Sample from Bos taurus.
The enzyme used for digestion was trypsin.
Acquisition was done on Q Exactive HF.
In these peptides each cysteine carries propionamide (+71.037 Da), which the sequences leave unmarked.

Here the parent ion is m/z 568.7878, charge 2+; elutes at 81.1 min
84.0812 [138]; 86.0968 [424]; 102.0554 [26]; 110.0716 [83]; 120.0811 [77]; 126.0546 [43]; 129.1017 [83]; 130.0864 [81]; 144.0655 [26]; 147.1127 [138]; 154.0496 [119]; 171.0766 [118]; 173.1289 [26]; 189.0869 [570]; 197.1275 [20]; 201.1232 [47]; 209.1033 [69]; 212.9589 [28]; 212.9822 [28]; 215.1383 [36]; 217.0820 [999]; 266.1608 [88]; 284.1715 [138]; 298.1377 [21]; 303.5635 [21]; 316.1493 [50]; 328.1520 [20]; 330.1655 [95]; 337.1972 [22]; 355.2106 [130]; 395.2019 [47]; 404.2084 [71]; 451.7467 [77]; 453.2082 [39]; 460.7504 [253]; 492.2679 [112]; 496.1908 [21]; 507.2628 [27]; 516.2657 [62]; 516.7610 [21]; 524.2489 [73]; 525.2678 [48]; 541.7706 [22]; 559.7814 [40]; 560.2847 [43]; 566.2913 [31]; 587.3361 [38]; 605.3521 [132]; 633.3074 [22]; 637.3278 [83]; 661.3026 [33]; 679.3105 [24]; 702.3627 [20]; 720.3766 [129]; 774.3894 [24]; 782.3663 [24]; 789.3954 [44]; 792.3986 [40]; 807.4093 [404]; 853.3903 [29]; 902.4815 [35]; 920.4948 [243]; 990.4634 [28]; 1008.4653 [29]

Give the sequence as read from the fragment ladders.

The uncharged mass of the precursor at m/z 568.7878 (2+) is 1135.561 Da.

y ladder, starting at 19.018 for water plus a proton, read from the C-terminus:
y1 147.1127: +128.0949 = K
y2 284.1715: +137.0588 = H
y3 355.2106: +71.0391 = A
y4 492.2679: +137.0573 = H
y5 605.3521: +113.0842 = L/I
y6 720.3766: +115.0245 = D
y7 807.4093: +87.0327 = S
y8 920.4948: +113.0855 = L/I
Final y -> MH+: 216.07 = possibly D + T, or E + S

b-ion ladder, read starting at the N-terminus, from a single proton (1.007):
b2 217.0820: +216.0747 = possibly D + T, or E + S
b3 330.1655: +113.0835 = L/I
b(n) 782.3663: +452.2008 = a gap (residues unknown)
b(n) 990.4634: +208.0971 = possibly A + H
From the last b ion to the whole peptide (MH+, less water): 128.09 = K

Reading, N- to C-terminus: [gap 216.0747]LSDLHAHK (unresolved stretches are given as masses). I and L are not distinguished.

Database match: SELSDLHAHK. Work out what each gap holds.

The gap of 216.0747 is SE, calculated 216.075.
Peptide mass: 1135.562 Da (calculated).

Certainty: 0.99
Fragment assignments:
147.1127: y1
284.1715: y2
355.2106: y3
492.2679: y4
605.3521: y5
720.3766: y6
807.4093: y7
404.2084: y7++
920.4948: y8
460.7504: y8++
525.2678: y9++
217.0820: b2
330.1655: b3
782.3663: b7
990.4634: b9
129.1017: y1-H2O
130.0864: y1-NH3
266.1608: y2-H2O
337.1972: y3-H2O
702.3627: y6-H2O
789.3954: y7-H2O
395.2019: y7-H2O++
902.4815: y8-H2O
451.7467: y8-H2O++
516.2657: y9-H2O++
516.7610: y9-NH3++
189.0869: a2
559.7814: parent-H2O++
173.1289: internal-LS-CO
201.1232: internal-LS
209.1033: internal-HA
298.1377: internal-LSD-H2O
316.1493: internal-LSD
453.2082: internal-SDLH
84.0812: immonium K-NH3
86.0968: immonium L/I
102.0554: immonium E
110.0716: immonium H
560.2847: parent-H2O++ isotope